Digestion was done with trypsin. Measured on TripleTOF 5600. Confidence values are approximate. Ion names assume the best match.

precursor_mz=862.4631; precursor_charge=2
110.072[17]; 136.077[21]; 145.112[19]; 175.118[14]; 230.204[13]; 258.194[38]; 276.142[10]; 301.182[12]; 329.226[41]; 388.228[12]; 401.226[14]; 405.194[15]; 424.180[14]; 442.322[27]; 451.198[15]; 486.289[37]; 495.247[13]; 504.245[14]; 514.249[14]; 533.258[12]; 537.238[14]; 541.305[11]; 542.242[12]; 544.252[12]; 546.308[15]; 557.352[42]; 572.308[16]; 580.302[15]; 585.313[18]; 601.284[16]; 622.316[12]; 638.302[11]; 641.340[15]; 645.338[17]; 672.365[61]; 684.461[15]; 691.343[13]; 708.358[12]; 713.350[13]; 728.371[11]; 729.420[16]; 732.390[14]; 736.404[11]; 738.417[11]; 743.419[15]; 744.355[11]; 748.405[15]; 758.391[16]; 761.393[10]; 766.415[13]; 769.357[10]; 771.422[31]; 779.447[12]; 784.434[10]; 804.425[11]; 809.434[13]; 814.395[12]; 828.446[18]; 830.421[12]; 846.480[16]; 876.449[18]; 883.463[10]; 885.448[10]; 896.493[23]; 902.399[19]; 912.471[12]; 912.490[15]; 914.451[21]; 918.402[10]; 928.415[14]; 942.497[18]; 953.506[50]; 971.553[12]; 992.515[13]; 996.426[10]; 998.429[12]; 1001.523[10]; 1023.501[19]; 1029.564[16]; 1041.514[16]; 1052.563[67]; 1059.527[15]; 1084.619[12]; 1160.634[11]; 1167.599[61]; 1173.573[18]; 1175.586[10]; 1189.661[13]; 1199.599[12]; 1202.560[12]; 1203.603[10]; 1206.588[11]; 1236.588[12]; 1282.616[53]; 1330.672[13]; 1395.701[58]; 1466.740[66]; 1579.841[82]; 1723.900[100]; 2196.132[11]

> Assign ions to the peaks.
136.077 Imm-Y
175.118 y1
258.194 b1
329.226 b2
442.322 b3
557.352 b4
672.365 b5
738.417 y6
771.422 b6
809.434 y7
828.446 b7
896.493 y8
953.506 y9
1052.563 y10
1167.599 y11
1282.616 y12
1395.701 y13
1466.740 y14

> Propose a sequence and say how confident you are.
[+144.1021]-LALDDVGSAYSSLLR
How sure: confident, 99%

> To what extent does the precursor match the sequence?
Using the theoretical m/z of 862.4710, one obtains an error of -9.1 ppm.